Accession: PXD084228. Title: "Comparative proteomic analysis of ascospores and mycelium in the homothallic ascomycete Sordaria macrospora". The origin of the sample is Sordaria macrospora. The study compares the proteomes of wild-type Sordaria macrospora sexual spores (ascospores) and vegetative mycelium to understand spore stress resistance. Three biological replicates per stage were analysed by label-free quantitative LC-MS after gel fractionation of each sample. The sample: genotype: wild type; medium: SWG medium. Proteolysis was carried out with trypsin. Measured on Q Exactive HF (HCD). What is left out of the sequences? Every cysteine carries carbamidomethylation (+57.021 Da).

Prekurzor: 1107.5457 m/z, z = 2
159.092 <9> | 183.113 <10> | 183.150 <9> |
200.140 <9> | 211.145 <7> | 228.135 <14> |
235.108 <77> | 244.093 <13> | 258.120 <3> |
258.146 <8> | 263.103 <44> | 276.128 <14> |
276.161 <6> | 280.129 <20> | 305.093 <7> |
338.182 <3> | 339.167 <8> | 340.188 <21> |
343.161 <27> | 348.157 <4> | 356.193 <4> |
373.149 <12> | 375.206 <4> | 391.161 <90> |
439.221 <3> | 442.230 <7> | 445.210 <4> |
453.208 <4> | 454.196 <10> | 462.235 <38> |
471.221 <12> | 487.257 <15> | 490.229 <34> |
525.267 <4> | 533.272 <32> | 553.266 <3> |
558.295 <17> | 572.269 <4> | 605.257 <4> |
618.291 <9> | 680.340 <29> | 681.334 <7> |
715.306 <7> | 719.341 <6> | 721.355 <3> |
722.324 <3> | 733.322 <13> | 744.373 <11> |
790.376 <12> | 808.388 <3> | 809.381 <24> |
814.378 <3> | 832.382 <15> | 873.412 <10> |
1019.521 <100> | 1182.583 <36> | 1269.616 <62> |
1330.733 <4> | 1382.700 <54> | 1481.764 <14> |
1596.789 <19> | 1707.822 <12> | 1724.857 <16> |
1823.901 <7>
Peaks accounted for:
| m/z | ion |
|---|---|
| 462.24 | y3 +WEK |
| 533.27 | y4 +A |
| 680.34 | y5 +F |
| 809.38 | y6 +E |
| 1019.52 | y8 +PI |
| 1182.58 | y9 +Y |
| 1269.62 | y10 +S |
| 1382.70 | y11 +I |
| 1481.76 | y12 +V |
| 1596.79 | y13 +D |
| 1724.86 | y14 +Q |
| 263.10 | b2 +DF |
| 391.16 | b3 +Q |
| 490.23 | b4 +V |
| 618.29 | b5 +Q |
| 733.32 | b6 +D |
| 832.38 | b7 +V |
| 258.15 | y2-H2O |
| 445.21 | y3-NH3 |
| 1707.82 | y14-NH3 |
| 373.15 | b3-H2O |
| 715.31 | b6-H2O |
| 814.38 | b7-H2O |
| 235.11 | a2 |
| 183.15 | int PI-CO |
| 200.14 | int QV-CO |
| 211.15 | int PI |
| 228.14 | int QV |
| 244.09 | int QD |
| 340.19 | int PIE |
| 343.16 | int VQD |
| 348.16 | int SYP |
| 356.19 | int QVQ |
| 375.21 | int FQV |
| 442.23 | int VQDV |
| 471.22 | int QVQD |
| 487.26 | int PIEF |
| 558.30 | int PIEFA |
| 744.37 | int PIEFAW |
| 159.09 | immonium W |
Candidates:
  DFQVQDVISYPIEFAWEK (prob. 0.99)
Modified residues: none
Elemental formula: C105H148N22O31
Error: +4.0 ppm
Bond coverage: 13 of 17
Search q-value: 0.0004
Organism: Sordaria macrospora
Residues whose order the peaks leave open: D1-F2, P11-I12, W16-K18